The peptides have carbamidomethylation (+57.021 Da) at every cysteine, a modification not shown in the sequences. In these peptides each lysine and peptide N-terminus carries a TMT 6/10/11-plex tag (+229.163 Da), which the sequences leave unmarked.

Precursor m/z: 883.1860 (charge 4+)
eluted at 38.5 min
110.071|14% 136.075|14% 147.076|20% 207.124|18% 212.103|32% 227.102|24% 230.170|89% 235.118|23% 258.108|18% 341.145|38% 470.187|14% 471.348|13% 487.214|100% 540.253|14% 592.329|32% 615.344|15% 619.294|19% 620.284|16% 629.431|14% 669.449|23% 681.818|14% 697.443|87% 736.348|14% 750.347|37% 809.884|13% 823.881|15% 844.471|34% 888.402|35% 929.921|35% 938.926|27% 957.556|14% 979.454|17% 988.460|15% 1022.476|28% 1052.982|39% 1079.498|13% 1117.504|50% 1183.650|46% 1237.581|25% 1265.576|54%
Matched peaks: y1 +Q at 147.076; y4 +PNE at 487.214; y5 +K at 844.471; y6 +L at 957.556; y8 +PE at 1183.650; y8++ at 592.329; b3 +FTH at 615.344; b6 +YED at 1022.476; b7 +G at 1079.498; b7++ at 540.253; b8 +W at 1265.576; b9++ +P at 681.818; b10++ +H at 750.347; b11++ +F at 823.881; b12++ +E at 888.402; b13++ +T at 938.926; b14++ +V at 988.460; b15++ +E at 1052.982; b16++ +E at 1117.504; y2-H2O at 258.108; y4-NH3 at 470.187; b13-H2O++ at 929.921; b14-H2O++ at 979.454; a8 at 1237.581; internal PH-CO at 207.124; internal PN at 212.103; internal PE at 227.102; internal PH at 235.118; internal PNE at 341.145; internal LK at 471.348; internal PELK at 697.443; imm. H at 110.071; imm. Y at 136.075; intact tag at 230.170
Leading candidate: FTHYEDGWPHFETVEELPELKPNEQ, very strong, 99%
Mods: only the fixed ones | Explained intensity: 91% | Bond coverage: 17 of 24 | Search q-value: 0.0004 | Order not fixed by the main ion series: F1-H3, Y4-D6, P18-E19, P22-E24

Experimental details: The analysed material came from Chryseobacterium sp. P567. Recorded for this sample: strain: WX1; material: cells; time: 24 h; medium: doxycycline degradation medium. Enzyme: trypsin. Precursors were fragmented using HCD; instrument: Orbitrap Exploris 480.